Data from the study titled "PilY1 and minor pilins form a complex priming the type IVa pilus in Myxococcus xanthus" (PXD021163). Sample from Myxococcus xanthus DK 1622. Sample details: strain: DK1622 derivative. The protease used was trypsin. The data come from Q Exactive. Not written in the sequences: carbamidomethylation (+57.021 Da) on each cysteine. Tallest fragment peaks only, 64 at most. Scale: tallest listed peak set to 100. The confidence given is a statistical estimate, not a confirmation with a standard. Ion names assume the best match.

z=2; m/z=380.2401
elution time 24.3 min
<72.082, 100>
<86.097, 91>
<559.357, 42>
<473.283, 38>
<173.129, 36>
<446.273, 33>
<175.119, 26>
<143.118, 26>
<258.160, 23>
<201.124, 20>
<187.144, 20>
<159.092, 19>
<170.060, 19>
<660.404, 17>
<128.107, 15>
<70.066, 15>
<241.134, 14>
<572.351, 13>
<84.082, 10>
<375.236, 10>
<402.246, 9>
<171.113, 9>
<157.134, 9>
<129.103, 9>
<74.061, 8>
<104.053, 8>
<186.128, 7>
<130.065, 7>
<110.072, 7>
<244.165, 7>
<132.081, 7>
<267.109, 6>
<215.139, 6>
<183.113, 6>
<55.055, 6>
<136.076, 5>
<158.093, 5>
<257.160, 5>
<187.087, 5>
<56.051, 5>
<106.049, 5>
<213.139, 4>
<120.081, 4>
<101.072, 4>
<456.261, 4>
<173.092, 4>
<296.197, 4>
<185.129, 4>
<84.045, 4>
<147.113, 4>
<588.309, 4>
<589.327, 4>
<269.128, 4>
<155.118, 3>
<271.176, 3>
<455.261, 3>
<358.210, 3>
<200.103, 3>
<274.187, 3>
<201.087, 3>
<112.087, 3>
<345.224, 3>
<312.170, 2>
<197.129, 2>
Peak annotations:
y1 175.119
y2 274.187
y3 375.236
y4 446.273
y5 559.357
y6 660.404
b2 201.124
y1-NH3 158.093
y2-NH3 257.160
y3-NH3 358.210
y5-H2O++ 271.176
b2-H2O 183.113
b3-H2O 296.197
a2 173.129
int IA-CO 157.134
int AT 173.092
int IA 185.129
int TI-CO 187.144
int TI-H2O 197.129
int TI 215.139
Imm-V 72.082
Imm-T 74.061
Imm-L/I 86.097
Imm-R-NH3 112.087
ID: VTIATVR (prob. 99%)
Formula: C33H62N10O10 | Calculated monoisotopic mass: 758.4650 Da | Explained intensity: 57% | Species: Myxococcus xanthus | Neutral mass: 758.466 Da | Residues the ladder does not order: none
Probable second peptide in the scan: WVAGAVR [z=2] - y3 345.224, y4 402.246, y5 473.283, y6 572.351